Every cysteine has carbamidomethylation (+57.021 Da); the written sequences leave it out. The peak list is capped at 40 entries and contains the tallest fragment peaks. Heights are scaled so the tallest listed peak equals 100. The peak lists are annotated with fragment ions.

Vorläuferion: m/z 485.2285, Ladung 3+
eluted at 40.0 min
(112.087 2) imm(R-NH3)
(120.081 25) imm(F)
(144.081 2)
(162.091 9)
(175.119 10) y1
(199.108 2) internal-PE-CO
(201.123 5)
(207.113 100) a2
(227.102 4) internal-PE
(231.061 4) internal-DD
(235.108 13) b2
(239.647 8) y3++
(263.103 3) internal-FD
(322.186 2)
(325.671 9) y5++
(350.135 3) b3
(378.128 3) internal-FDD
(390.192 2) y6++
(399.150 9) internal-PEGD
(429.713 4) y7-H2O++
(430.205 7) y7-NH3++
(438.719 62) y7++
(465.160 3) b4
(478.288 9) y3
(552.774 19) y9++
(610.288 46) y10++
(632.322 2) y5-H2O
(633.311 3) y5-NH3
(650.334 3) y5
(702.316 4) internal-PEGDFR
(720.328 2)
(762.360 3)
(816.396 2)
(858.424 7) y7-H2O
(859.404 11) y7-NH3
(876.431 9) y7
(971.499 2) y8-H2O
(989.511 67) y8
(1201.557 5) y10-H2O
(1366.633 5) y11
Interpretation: SFDDIPEGDFRR
P(correct): 99%
Modifications: none
Error: +0.2 ppm
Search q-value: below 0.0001
Source protein: NADP-dependent oxidoreductase domain-containing protein (SMACR_00351, A0A8S8ZF76)
Position in protein: 214-225
Species: Sordaria macrospora

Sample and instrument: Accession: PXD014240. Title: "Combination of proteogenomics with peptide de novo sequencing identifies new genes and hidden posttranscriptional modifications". Source species: Sordaria macrospora. Experimental condition: strain: R19027 (wild type); genotype: wild type; genome: PRJNA391581; material: mycelium; time: 7 days; medium: BMM liquid medium; method: trypsin digestion, pH 8. Protease used: trypsin.